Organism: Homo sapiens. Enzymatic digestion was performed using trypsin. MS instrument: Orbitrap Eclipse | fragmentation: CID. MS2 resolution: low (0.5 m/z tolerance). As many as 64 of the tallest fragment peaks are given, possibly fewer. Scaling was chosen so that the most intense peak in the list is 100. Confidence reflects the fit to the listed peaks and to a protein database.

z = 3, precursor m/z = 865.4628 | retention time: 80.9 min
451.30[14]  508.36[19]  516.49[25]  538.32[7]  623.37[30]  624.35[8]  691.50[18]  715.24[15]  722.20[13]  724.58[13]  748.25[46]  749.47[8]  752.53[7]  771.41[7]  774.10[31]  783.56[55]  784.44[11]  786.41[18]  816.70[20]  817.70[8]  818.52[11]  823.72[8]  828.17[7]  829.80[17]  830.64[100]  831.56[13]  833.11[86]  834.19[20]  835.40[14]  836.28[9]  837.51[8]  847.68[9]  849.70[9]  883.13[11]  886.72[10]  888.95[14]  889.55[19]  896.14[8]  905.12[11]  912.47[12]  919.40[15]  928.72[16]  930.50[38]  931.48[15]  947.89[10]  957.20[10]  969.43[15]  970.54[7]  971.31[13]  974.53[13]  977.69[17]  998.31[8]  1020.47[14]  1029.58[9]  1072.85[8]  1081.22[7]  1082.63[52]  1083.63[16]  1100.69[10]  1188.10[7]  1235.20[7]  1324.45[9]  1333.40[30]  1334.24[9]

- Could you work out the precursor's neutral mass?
  M = (m/z − 1.00728) × 3 = 2593.367 Da.

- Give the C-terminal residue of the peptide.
  Lysine, written K.

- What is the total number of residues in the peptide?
  Its length is 19 residues.

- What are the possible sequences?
  (tmtpro)-SVAWSPSSQFLAVGSYDGK(tmtpro) - 0.99

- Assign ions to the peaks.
  451.30 y1; 508.36 y2; 623.37 y3; 624.35 y3 M+1; 691.50 b10++; 748.25 b11++; 783.56 b12++; 786.41 y4; 833.11 b13++; 896.14 b15-H2O++; 905.12 b15++; 912.47 y6-H2O; 930.50 y6; 931.48 y6 M+1; 977.69 b16-H2O++; 1029.58 y7; 1072.85 b18++; 1082.63 y8-H2O; 1083.63 y8-H2O M+1; 1100.69 y8

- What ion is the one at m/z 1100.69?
  m/z 1100.69, ion y8, the last 8 residues (AVGSYDGK), charge 1+.